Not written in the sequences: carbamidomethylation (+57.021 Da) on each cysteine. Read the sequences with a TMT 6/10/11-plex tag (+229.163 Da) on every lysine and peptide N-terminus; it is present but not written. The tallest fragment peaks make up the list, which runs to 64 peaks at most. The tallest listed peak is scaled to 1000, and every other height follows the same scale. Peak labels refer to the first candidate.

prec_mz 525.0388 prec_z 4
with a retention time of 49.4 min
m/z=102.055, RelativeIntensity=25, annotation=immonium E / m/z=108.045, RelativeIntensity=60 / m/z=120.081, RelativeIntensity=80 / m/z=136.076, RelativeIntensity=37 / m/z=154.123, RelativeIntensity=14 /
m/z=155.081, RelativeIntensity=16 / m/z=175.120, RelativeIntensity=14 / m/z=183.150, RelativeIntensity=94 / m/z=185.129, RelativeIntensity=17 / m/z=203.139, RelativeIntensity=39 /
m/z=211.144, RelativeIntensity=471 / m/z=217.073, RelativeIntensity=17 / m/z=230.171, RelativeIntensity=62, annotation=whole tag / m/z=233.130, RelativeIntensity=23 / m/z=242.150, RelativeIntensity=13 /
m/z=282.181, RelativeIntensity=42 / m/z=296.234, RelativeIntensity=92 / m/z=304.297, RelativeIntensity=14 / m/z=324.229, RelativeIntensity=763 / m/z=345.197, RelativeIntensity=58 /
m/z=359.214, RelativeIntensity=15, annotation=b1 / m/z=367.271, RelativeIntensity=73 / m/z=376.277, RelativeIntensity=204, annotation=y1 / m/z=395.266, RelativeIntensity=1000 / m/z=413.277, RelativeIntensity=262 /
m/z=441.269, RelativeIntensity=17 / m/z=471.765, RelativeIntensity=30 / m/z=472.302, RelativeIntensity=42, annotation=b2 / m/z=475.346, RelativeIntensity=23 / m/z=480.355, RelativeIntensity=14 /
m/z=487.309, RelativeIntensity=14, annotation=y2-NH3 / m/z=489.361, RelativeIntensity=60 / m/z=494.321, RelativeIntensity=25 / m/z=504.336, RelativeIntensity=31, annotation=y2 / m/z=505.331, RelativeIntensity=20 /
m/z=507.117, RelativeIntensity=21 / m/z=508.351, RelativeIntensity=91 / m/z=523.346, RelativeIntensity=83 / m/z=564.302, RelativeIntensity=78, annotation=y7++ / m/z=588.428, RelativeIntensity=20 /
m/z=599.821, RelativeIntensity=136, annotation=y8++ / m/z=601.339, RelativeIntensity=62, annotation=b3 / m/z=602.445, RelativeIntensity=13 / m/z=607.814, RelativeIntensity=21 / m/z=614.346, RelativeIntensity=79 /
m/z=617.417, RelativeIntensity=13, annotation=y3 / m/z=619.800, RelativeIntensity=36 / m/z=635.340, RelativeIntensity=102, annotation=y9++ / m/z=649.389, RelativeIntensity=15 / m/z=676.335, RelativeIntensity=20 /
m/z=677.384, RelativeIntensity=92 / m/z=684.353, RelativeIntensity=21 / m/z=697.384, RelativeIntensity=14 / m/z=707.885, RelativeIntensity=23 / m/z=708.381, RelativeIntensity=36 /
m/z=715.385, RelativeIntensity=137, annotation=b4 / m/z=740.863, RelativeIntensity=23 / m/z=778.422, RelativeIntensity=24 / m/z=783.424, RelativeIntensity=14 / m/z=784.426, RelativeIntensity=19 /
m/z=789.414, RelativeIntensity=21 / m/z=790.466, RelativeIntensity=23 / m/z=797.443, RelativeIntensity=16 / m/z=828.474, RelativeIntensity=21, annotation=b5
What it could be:
1. ELENLAAMDLELQK with a sodium ion in place of a proton (+21.982 Da); the site is not settled	90%
Source protein: Secretogranin-1 (Chgb, O35314)
Organism: Rattus norvegicus

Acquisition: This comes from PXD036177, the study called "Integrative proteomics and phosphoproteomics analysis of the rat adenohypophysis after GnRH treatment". The analysed material came from Rattus norvegicus. Experimental condition: material: adenohypophysis; multiplexed conditions: negative control and GnRH (gonadorelin) treated. Digestion was done with trypsin. Peptides were fragmented with HCD and the spectra were recorded on Q Exactive HF.